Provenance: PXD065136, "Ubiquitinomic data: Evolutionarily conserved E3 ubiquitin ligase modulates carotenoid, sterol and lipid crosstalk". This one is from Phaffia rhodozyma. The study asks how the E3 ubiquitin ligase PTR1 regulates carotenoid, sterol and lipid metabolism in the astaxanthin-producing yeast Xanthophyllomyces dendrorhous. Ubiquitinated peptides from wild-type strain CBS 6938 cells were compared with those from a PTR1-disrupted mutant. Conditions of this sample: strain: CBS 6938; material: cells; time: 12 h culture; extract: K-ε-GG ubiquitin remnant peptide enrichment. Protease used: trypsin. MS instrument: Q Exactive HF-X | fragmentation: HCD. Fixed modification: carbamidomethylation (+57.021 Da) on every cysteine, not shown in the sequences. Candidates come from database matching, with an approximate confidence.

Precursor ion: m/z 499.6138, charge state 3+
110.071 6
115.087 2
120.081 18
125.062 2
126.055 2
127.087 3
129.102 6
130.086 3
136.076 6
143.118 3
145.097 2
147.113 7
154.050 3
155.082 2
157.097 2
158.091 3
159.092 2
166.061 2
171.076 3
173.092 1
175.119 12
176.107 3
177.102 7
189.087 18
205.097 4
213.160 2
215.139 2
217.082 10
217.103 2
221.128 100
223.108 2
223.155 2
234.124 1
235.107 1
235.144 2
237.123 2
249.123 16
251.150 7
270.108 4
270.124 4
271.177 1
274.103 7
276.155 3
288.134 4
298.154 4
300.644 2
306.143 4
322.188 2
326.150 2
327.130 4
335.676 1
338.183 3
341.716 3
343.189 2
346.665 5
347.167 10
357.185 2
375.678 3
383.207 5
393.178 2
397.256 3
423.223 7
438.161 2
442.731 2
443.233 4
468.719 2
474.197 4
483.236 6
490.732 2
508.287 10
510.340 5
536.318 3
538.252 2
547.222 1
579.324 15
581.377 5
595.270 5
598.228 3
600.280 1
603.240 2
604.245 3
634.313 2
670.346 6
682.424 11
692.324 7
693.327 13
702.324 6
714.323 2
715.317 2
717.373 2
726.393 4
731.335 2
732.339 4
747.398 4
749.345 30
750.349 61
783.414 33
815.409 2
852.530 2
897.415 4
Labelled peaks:
110.07: Imm-H
129.10: y1-H2O
130.09: y1-NH3
147.11: y1
341.72: y6++
397.26: y3
510.34: y4
581.38: y5
682.42: y6
702.32: b5
815.41: b6
852.53: y8
Peptide call: CK(gg)EIGITALHIK
Assignment confidence: 0.90
Also possible: none found
Molecular formula: C65H113N19O19S | Calculated monoisotopic mass: 1495.8181 Da | Precursor mass error: +1.0 ppm | Intensity explained: 9% | Bonds covered: 7 of 11 | Taxon: Phaffia rhodozyma | Residues the ladder does not order: C1-I4, H10-I11
Apparently also in the isolation window: TFGPGDFEK (2+), giving b2 249.12, y2 276.16, b3 306.14, y3 423.22, y4 538.25, y5 595.27, y6 692.32, y7 749.35